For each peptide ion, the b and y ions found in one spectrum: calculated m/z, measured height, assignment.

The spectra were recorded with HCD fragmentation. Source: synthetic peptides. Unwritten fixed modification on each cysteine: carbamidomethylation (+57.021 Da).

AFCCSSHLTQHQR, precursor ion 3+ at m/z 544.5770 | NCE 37
<peaks>
* (175.1190, 31) y1+
* (219.1128, 24) b2+
* (220.6219, 5) y3++
* (303.1775, 27) y2+
* (335.1750, 3) y5++
* (379.1435, 5) b3+
* (391.7170, 5) y6++
* (440.2365, 42) y3+
* (460.2465, 22) y7++
* (503.7625, 15) y8++
* (547.2785, 28) y9++
* (568.2950, 38) y4+
* (627.2938, 59) y10++
* (669.3427, 100) y5+
* (707.3091, 83) y11++
* (780.8434, 9) y12++
* (782.4268, 73) y6+
* (919.4857, 31) y7+
* (1006.5177, 21) y8+
* (1093.5497, 25) y9+
* (1253.5803, 3) y10+
</peaks>

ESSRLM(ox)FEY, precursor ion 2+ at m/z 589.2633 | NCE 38
<peaks>
* (182.0812, 100) y1+
* (217.0819, 8) b2+
* (287.1532, 8) b5++
* (311.1237, 4) y2+
* (360.6709, 2) b6++
* (460.2150, 29) b4+
* (573.2991, 16) b5+
* (720.3345, 52) b6+
* (867.4029, 18) b7+
</peaks>

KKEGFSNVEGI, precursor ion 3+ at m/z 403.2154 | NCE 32
<peaks>
* (129.1022, 43) b2++
* (132.1019, 97) y1+
* (189.1234, 100) y2+
* (257.1972, 6) b2+
* (295.6685, 1) b5++
* (339.1845, 1) b6++
* (386.2398, 4) b3+
* (396.2060, 29) b7++
* (445.7402, 20) b8++
* (510.2614, 3) b9++
* (538.7722, 4) b10++
* (590.3297, 8) b5+
* (677.3617, 9) b6+
* (791.4046, 42) b7+
* (890.4730, 10) b8+
</peaks>

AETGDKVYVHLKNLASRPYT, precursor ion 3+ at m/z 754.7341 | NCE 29
<peaks>
* (120.0655, 21) y1+
* (201.0870, 58) b2+
* (302.1347, 9) b3+
* (380.1816, 9) y3+
* (525.2905, 23) y9++
* (550.7722, 70) b10++
* (602.2780, 10) b6+
* (607.3142, 25) b11++
* (623.3148, 14) y5+
* (650.3621, 27) y11++
* (671.3617, 31) b12++
* (694.3519, 44) y6+
* (728.3832, 25) b13++
* (781.4279, 29) y13++
* (784.9252, 19) b14++
* (807.4359, 36) y7+
* (830.9621, 33) y14++
* (895.0096, 16) y15++
* (921.4789, 100) y8+
* (942.0103, 15) b17++
* (952.5231, 18) y16++
* (963.4782, 38) b9+
* (981.0338, 34) y17++
* (990.5367, 13) b18++
* (1031.5576, 46) y18++
* (1049.5739, 61) y9+
* (1100.5371, 28) b10+
* (1162.6578, 28) y10+
</peaks>

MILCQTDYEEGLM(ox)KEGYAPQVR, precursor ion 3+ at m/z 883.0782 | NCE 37
<peaks>
* (175.1190, 38) y1+
* (245.1318, 100) b2+
* (358.2159, 17) b3+
* (499.2987, 83) y4+
* (570.3358, 48) y5+
* (733.3992, 20) y6+
* (790.4206, 100) y7+
* (893.4274, 10) y15++
* (919.4632, 86) y8+
* (1001.4648, 9) y17++
* (1047.5582, 50) y9+
* (1194.5936, 12) y10+
</peaks>